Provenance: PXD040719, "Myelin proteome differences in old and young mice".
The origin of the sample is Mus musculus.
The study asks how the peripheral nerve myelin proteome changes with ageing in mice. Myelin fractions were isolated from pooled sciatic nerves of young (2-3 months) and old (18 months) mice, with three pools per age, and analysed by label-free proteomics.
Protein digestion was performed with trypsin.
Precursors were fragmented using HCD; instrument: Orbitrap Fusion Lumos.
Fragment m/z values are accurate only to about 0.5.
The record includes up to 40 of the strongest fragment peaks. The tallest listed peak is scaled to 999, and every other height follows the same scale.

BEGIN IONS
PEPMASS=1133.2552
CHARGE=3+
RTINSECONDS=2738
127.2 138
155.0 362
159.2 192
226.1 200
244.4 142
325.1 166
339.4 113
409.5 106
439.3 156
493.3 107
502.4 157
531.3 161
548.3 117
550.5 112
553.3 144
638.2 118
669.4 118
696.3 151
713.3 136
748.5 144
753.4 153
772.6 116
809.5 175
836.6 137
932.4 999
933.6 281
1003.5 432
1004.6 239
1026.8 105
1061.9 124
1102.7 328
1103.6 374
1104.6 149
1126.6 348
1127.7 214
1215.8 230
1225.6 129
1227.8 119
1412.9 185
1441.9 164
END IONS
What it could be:
- VSTLGISLPQVELASFGEAGPEIVAPSAEGTAGSR, probability 0.60
- something else, probability 0.40
What each peak is: y10 932.4; y11 1003.5; y12 1102.7; y10 M+1 933.6; y11 M+1 1004.6; y13 1215.8; a2 159.2; y15 1441.9; y6-NH3 531.3; y11 2+ 502.4; b6-H2O 553.3; y8 748.5; y6 548.3; y7 2+ 339.4